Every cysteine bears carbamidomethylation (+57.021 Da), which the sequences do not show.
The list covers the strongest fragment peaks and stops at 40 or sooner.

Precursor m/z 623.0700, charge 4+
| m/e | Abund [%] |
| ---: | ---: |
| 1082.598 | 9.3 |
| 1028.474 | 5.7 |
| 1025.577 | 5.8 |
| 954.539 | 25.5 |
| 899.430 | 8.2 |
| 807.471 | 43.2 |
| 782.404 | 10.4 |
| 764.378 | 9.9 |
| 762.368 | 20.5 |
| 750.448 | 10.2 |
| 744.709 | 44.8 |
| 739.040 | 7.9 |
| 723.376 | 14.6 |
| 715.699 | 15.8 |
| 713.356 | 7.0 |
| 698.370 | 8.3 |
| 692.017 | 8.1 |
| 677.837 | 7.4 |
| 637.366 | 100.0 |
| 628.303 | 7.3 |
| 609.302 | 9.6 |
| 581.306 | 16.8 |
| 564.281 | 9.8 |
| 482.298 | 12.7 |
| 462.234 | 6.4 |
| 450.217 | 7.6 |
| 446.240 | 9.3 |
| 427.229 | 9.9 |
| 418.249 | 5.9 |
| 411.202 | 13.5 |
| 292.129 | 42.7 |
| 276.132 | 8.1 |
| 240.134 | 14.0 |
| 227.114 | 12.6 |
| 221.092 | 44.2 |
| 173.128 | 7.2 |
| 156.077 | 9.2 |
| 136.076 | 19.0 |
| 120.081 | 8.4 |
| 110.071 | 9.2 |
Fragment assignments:
* 744.709 = y19³⁺
* 762.368 = y6
* 715.699 = y18³⁺
* 240.134 = b3-H2O
* 782.404 = y20³⁺
* 110.071 = imm. H
* 120.081 = imm. F
* 698.370 = y6-CH4SO
* 899.430 = y7
* 692.017 = y17³⁺
* 450.217 = y7²⁺
* 677.837 = y11²⁺
* 628.303 = y10²⁺
* 713.356 = y12²⁺
* 1028.474 = y8
Best candidate: GSLSAMRFLTAVNLEHPEM(+15.99)LEK - 90%
PTMs: oxidation on M19
Formula: C108H177N29O34S2
Calculated monoisotopic mass: 2488.2454 Da
Mass error: +2.2 ppm
Intensity explained: 28%
Backbone bonds with an ion: 10 of 21
Observed mass: 2488.251 Da
Order not fixed by the main ion series: G1-S2, M6-T10, N13-L14, P17-K22
Probably mixed in: YGAFGLPITVAH, 2+, precursor 623.34. Ions: y1 156.077, b2 221.092, y2 227.114, b3 292.129, y4 427.229, b6 609.302, y6 637.366, y7 750.448, y8 807.471, y9 954.539, y10 1025.577, y11 1082.598

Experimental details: In terms of species, the sample is from Homo sapiens. Digest: trypsin. Fragmentation: HCD.